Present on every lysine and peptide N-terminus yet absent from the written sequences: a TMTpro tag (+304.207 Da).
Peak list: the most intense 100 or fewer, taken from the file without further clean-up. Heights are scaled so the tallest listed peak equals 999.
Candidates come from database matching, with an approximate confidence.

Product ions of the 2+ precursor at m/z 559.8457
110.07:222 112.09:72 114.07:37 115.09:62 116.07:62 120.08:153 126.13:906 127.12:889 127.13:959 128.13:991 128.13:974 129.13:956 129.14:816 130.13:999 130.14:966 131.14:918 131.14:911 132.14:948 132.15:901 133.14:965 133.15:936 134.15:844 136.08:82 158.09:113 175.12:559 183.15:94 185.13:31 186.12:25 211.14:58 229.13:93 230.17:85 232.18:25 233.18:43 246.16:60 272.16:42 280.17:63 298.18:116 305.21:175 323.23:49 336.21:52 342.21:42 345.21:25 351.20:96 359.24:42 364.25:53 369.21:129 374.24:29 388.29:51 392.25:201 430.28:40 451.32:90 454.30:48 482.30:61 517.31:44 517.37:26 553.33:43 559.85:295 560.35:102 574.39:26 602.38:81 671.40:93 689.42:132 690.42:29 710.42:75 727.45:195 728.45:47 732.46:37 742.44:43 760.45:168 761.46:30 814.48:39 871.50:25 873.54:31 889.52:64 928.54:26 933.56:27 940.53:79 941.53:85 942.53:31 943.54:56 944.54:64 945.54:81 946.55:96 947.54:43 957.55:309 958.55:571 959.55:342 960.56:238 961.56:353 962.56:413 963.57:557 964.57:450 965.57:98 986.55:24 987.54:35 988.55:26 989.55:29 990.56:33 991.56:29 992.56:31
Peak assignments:
reporter ion: 130.13
reporter ion: 128.13
reporter ion: 128.13
reporter ion: 130.14
reporter ion: 133.14
reporter ion: 127.13
reporter ion: 129.13
reporter ion: 132.14
reporter ion: 133.15
reporter ion: 131.14
reporter ion: 131.14
reporter ion: 126.13
reporter ion: 132.15
reporter ion: 127.12
reporter ion: 134.15
reporter ion: 129.14
y1: 175.12
precursor++: 559.85
b1: 392.25
y7: 727.45
whole tag: 305.21
b5: 760.45
b4: 689.42
int. PLSA: 369.21
int. PLS: 298.18
y1-NH3: 158.09
precursor++ 13C: 560.35
y2-NH3: 229.13
b4-H2O: 671.40
b3: 602.38
y7-NH3: 710.42
Imm-R-NH3: 112.09
int. PLS-H2O: 280.17
int. PLSAL: 482.30
y2: 246.16
a1: 364.25
y7 13C: 728.45
y5: 517.31
int. PLSALA: 553.33
b5-H2O: 742.44
int. LSA: 272.16
y3: 359.24
y3-NH3: 342.21
y4: 430.28
a5: 732.46
b6: 873.54
b5 13C: 761.46
b4 13C: 690.42
a3: 574.39
Best match: SPLSALAR, confident, 99%
Modified residues: only the fixed ones; Chemical formula: C43[13C]7H88N12[15N]2O14; Calculated monoisotopic mass: 1117.6780 Da; Share of listed intensity explained: 76%; Bond coverage: 6 of 7; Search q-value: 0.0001; Organism: Homo sapiens

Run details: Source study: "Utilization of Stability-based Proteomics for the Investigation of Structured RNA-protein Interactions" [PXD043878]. Organism of origin: Homo sapiens. Recorded for this sample: strain: LNCaP; material: nuclear lysate. Digestion enzyme: trypsin. Acquisition details: instrument Orbitrap Exploris 480, fragmentation HCD.